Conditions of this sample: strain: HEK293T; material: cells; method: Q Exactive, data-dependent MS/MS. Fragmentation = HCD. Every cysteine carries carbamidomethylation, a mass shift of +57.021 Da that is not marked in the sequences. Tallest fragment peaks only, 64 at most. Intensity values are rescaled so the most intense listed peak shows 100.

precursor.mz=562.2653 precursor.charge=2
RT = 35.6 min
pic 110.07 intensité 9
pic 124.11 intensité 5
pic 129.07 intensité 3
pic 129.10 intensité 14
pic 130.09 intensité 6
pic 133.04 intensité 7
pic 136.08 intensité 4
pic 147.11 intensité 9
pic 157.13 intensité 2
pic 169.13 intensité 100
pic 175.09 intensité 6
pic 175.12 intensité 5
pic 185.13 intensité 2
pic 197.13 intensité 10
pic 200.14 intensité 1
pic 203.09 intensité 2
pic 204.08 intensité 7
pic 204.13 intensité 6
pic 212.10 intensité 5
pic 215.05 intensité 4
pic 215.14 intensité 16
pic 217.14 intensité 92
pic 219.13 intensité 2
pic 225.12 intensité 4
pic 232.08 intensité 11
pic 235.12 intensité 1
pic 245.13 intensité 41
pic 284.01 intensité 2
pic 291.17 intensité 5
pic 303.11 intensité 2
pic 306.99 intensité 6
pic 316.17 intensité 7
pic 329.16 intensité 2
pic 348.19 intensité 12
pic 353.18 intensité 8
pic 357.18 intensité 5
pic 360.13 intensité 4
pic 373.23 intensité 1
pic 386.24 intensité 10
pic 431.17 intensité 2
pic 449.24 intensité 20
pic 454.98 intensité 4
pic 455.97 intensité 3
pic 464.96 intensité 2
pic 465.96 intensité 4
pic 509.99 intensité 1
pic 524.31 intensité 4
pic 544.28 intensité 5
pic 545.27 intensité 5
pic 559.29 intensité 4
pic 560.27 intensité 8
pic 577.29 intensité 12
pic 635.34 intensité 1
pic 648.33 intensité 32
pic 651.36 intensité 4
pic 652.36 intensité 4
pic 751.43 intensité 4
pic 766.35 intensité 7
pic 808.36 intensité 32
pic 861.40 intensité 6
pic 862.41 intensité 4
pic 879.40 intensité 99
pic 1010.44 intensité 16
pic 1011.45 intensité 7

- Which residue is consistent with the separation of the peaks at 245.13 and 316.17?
  The two peaks differ by 71.04; this matches alanine (A), residue mass 71.04.

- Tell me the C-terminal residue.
  Lysine, K.

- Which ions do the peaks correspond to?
  147.11 = y1 +K; 204.13 = y2 +G; 291.17 = y3 +S; 348.19 = y4 +G; 449.24 = y5 +T; 225.12 = y5++; 577.29 = y6 +Q; 648.33 = y7 +A; 808.36 = y8 +C; 879.40 = y9 +A; 1010.44 = y10 +M; 245.13 = b2 +LM; 316.17 = b3 +A; 129.10 = y1-H2O; 130.09 = y1-NH3; 559.29 = y6-H2O; 560.27 = y6-NH3; 861.40 = y9-H2O; 217.14 = a2; 175.09 = int. MA-CO; 203.09 = int. MA; 204.08 = int. AC-CO; 232.08 = int. AC; 303.11 = int. ACA; 360.13 = int. CAQ; 431.17 = int. ACAQ; 133.04 = C(cam) immonium

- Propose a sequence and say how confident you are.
  1. LMACAQTGSGK (99%)

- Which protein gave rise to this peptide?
  Probable ATP-dependent RNA helicase DDX4 (DDX4, Q9NQI0), residues 328 to 338; the same sequence is also encoded elsewhere (other genes: 2).